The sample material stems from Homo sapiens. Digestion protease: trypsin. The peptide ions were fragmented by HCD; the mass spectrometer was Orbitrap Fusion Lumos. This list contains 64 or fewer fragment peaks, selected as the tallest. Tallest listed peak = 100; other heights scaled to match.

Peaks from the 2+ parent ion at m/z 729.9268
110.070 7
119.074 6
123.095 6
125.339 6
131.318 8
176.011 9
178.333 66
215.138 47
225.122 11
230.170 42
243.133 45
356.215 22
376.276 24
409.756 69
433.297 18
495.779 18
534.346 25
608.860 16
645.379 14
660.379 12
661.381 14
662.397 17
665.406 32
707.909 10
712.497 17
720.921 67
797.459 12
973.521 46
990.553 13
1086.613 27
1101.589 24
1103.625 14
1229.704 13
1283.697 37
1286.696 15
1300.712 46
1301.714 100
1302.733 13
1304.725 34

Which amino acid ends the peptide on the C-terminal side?
That is lysine (K).

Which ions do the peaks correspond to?
- 376.28: y1
- 433.30: y2
- 534.35: y3
- 662.40: y4
- 409.76: y5 2+
- 990.55: y7
- 495.78: y7 2+
- 1103.63: y8
- 608.86: y9 2+
- 665.41: y10 2+
- 243.13: b2
- 356.22: b3
- 797.46: b7
- 645.38: y4-NH3
- 973.52: y7-NH3
- 1086.61: y8-NH3
- 225.12: b2-H2O
- 215.14: a2
- 720.92: precursor-H2O 2+
- 230.17: tag ion

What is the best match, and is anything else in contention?
ELIIGDRQTGK(tmt)
Confidence: 99%

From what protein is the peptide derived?
ATP synthase F(1) complex subunit alpha, mitochondrial (ATP5F1A, P25705), residues 208 to 218.

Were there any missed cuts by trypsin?
1 (after R7).

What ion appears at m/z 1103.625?
It is y8 at m/z 1103.625: the last 8 residues (IGDRQTGK), charge 1+.